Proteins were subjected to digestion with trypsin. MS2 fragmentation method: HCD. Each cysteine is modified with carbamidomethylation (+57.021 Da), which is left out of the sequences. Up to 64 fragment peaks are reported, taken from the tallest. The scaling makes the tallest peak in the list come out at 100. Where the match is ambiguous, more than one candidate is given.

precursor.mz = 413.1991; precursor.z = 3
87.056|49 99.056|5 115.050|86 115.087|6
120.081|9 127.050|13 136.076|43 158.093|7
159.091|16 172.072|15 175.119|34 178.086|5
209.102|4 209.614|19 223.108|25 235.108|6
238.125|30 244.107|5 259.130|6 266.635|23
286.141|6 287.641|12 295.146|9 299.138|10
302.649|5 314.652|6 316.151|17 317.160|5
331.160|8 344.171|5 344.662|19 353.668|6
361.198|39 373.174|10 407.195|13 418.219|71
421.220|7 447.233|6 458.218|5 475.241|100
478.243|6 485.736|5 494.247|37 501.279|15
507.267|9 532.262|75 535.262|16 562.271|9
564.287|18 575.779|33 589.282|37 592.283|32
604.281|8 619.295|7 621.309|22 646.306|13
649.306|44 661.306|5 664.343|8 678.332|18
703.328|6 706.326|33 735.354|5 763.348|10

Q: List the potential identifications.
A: SYR(me)GGGGGGGGWR (confident)

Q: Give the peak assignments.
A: 87.056 is int(GG-CO), 115.050 is int(GG), 136.076 is immonium Y, 158.093 is y1-NH3+, 159.091 is immonium W, 172.072 is int(GGG), 175.119 is y1+, 209.614 is y3++, 223.108 is a2+, 238.125 is y4++, 244.107 is int(GW), 259.130 is b5-H2O++, 266.635 is y5++, 287.641 is b6-H2O++, 295.146 is y6++, 316.151 is b7-H2O++, 344.171 is y2-NH3+, 344.662 is b8-H2O++, 353.668 is b8++, 361.198 is y2+, 373.174 is b9-H2O++, 407.195 is precursor-H2O+++, 418.219 is y3+, 421.220 is b3+, 458.218 is y4-NH3+, 475.241 is y4+, 478.243 is b4+, 485.736 is y11-NH3++, 494.247 is y11++, 507.267 is a5+, 532.262 is y5+, 535.262 is b5+, 564.287 is a6+, 575.779 is y12++, 589.282 is y6+, 592.283 is b6+, 619.295 is precursor++, 621.309 is a7+, 646.306 is y7+, 649.306 is b7+, 678.332 is a8+, 703.328 is y8+, 706.326 is b8+, 735.354 is a9+, 763.348 is b9+

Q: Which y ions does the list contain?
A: y1, y2, y3, y4, y5, y6, y7, y8, y11 and y12.

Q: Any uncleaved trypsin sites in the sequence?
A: Missed cleavages: none.